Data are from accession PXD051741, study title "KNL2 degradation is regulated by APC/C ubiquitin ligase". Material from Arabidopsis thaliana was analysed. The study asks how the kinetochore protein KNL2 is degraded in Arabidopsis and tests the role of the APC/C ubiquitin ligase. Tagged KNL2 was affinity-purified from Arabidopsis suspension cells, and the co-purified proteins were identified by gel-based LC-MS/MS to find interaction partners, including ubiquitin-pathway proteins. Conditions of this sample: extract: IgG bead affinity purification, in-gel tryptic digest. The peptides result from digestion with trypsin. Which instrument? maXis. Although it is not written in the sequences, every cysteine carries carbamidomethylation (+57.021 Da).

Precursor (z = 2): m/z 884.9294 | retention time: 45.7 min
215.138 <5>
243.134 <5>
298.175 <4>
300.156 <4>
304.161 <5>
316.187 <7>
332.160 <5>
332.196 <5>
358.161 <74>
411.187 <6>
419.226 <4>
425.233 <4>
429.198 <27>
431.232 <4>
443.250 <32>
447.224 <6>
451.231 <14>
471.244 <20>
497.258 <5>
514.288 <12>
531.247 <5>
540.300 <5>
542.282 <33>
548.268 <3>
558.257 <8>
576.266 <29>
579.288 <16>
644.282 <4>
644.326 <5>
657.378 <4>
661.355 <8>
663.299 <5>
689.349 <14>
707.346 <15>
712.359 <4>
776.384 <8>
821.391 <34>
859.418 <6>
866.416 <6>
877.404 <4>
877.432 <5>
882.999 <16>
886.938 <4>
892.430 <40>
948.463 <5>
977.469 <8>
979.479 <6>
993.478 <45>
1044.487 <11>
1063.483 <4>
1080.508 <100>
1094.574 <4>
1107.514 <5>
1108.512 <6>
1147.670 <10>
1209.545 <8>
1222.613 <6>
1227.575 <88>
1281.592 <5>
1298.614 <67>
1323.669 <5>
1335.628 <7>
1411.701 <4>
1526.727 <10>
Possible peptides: {"IEDIAFSTANQQFER": "secure, 99%"}
PTMs: none
Formula: C77H117N21O27
Precursor mass error: +0.8 ppm
Share of listed intensity explained: 77%
Backbone bonds with an ion: 12 of 14
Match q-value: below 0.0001
Order not shown by the fragments: I1-E2, E14-R15
Identified fragments: 215.14 a2; 243.13 b2; 300.16 int(DIA); 304.16 y2; 332.20 int(IAF); 358.16 b3; 419.23 int(IAFS); 429.20 int(EDIA); 443.25 a4; 447.22 int(DIAF); 451.23 y3; 471.24 b4; 514.29 a5; 542.28 b5; 579.29 y4; 661.36 a6; 689.35 b6; 707.35 y5; 776.38 b7; 821.39 y6; 859.42 b8-18; 877.43 b8; 892.43 y7; 948.46 b9; 993.48 y8; 1063.48 y9-17; 1080.51 y9; 1227.58 y10; 1281.59 y11-17; 1298.61 y11; 1411.70 y12; 1526.73 y13